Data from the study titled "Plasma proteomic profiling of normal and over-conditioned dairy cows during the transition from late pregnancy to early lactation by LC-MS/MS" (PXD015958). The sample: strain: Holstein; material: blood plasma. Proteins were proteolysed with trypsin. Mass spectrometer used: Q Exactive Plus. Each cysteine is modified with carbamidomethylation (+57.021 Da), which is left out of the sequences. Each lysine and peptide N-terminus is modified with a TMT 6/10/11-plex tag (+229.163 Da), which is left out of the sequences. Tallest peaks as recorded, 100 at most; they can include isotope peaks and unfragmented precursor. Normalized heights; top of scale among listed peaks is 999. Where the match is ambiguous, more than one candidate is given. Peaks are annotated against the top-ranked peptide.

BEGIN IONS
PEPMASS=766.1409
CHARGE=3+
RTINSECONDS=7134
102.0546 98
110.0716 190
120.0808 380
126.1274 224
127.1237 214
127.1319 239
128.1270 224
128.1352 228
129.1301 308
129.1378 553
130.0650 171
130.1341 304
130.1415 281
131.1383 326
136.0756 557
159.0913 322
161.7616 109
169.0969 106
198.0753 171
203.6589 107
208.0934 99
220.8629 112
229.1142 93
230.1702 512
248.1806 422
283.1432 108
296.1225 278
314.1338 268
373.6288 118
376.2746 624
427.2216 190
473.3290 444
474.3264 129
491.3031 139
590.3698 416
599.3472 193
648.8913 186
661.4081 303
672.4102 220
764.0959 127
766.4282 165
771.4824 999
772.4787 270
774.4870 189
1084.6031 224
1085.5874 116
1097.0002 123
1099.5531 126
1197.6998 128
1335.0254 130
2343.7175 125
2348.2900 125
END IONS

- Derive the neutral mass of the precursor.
  The calculation (m/z − 1.00728) × 3 returns 2295.401 Da.

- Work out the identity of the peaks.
  b5 = 771.48, y1 = 376.27, reporter = 129.14, intact tag = 230.17, y3 = 590.37, reporter = 131.14, reporter = 129.13, reporter = 130.13, y4 = 661.41, reporter = 130.14, int. PSE-18 = 296.12, b5 isotope = 772.48, int. PSE = 314.13, reporter = 127.13, reporter = 128.14, reporter = 128.13, reporter = 126.13, b8 = 1084.60, b4 = 672.41, reporter = 127.12, y5 = 774.49, y2 = 491.30, b9 = 1197.70, E immonium = 102.05

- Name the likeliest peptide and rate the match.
  TELVVPSELVLLLAVDK, probability 0.99

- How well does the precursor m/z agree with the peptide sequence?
  That is an error of -2.7 ppm, since the calculated m/z is 766.1430.